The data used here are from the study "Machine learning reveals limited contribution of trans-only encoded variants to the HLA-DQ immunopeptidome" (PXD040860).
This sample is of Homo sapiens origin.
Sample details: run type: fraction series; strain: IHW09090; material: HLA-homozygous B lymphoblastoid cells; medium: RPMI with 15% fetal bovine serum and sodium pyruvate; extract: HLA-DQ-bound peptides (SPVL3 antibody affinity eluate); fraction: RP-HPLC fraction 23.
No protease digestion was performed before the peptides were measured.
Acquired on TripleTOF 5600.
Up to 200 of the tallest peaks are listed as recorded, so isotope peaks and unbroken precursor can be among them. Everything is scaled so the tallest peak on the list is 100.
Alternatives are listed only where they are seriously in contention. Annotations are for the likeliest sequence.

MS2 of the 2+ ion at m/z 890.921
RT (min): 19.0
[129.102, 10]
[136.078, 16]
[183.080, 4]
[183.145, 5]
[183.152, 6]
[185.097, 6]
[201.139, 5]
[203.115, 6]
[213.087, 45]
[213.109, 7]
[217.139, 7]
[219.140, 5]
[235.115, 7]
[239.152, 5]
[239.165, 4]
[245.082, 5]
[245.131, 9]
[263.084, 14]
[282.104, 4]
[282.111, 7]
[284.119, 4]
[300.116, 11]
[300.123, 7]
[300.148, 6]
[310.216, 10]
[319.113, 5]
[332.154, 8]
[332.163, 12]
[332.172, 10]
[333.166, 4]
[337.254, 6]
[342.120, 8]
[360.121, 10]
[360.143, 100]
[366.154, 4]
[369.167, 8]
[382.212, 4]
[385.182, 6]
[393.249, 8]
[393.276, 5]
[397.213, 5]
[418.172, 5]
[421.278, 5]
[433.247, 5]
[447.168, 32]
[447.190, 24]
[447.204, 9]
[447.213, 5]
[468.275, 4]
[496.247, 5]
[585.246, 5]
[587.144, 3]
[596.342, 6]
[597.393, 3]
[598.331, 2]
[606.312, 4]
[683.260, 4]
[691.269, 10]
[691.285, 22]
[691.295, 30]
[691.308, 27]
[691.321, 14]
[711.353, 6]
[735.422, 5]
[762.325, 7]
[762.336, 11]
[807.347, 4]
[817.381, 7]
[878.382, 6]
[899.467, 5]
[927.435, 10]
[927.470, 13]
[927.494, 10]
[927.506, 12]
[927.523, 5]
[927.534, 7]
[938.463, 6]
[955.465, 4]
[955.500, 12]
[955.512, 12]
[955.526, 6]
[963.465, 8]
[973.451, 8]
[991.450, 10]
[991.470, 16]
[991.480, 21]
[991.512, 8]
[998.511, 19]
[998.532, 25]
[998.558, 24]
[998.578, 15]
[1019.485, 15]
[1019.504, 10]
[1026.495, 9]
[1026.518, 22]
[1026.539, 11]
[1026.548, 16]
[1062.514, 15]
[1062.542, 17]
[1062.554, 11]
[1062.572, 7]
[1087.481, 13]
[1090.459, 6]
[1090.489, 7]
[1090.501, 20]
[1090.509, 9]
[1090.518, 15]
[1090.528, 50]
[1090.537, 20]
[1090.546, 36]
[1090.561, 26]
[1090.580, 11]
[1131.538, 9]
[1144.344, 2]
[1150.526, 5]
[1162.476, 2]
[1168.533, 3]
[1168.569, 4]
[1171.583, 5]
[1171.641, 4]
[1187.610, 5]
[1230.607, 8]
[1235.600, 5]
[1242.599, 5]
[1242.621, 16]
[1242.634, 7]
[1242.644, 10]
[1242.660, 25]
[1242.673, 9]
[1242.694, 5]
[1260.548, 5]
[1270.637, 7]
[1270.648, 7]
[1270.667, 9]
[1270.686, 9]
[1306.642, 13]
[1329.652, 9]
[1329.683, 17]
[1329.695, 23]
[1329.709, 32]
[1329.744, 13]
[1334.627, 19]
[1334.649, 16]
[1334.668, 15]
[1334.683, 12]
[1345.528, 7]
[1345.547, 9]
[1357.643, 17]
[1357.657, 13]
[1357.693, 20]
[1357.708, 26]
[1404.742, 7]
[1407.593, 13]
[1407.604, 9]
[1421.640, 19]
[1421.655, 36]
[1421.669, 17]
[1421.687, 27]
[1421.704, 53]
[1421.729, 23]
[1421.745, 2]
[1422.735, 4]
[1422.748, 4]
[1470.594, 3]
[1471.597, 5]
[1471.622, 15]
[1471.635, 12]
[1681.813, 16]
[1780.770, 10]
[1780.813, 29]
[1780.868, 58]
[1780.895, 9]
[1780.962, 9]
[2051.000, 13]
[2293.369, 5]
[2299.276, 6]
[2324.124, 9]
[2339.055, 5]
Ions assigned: 263.084: y2; 360.143: y3; 447.168: y4; 691.295: y6; 762.336: y7; 1471.622: y13; 310.216: b3; 1019.504: b9; 1090.537: b10; 1187.610: b11; 1334.649: b12; 1421.687: b13; 711.353: b13(2+); 817.381: b15(2+); 245.082: y2-18; 955.500: b9-64; 1026.539: b10-64; 1270.667: b12-64; 1357.693: b13-64; 991.512: a9; 1062.542: a10; 136.078: Imm-Y
Rank 1: VPLGEM(ox)RGYAPFSPDE
ID confidence: probable, 90%
PTMs: oxidation on M6 | Neutral mass: 1779.827 Da | Residues whose order the peaks leave open: V1-L3, G4-Y9